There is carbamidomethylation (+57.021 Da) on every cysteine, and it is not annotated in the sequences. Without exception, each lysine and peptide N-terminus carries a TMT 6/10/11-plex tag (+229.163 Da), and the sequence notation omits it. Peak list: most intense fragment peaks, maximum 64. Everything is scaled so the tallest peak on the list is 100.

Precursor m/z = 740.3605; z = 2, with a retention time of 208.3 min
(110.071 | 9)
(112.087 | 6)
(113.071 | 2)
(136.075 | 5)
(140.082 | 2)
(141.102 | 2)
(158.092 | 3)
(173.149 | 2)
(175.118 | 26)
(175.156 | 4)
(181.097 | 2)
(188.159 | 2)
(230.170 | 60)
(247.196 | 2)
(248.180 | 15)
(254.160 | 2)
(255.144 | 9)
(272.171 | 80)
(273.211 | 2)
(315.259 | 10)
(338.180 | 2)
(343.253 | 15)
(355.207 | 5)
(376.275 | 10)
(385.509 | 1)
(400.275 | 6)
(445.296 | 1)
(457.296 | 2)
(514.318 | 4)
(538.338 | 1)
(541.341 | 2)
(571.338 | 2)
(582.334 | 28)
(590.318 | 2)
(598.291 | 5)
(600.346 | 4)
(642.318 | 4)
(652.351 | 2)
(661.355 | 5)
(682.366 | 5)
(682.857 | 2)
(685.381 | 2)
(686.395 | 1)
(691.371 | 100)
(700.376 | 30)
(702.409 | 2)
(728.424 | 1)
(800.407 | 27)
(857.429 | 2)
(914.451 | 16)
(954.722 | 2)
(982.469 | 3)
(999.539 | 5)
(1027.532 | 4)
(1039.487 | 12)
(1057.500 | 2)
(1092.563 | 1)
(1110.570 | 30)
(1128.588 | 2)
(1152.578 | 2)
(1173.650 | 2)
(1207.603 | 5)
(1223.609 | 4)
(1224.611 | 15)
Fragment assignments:
175.118  y1 +R
272.171  y2 +P
343.253  b1 +L
400.275  b2 +G
457.296  b3 +G
514.318  b4 +G
571.338  b5 +G
685.381  b7 +GG
800.407  b8 +D
857.429  b9 +G
914.451  b10 +G
1027.532  b11 +L
158.092  y1-NH3
254.160  y2-H2O
255.144  y2-NH3
355.207  y3-H3PO4
582.334  y6-H3PO4
982.469  y12-H3PO4
1039.487  y13-H3PO4
1110.570  b12-H3PO4
315.259  a1
999.539  a11
691.371  precursor-H3PO4^2
112.087  imm. R-NH3
230.170  cleaved tag
Proposed peptide: LGGGGGGDGGLT[Phospho]PR [confident]
Chemical formula: C55[13C]4H100N18[15N]O23P; Calculated mass: 1478.7082 Da; Precursor error: -1.2 ppm; Measured neutral mass: 1478.706 Da

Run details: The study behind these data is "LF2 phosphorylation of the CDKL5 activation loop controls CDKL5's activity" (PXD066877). This one is from Chlamydomonas reinhardtii. Recorded for this sample: method: TMT 6-plex, Q Exactive Plus. Enzyme: trypsin. Tandem mass spectra were obtained by HCD.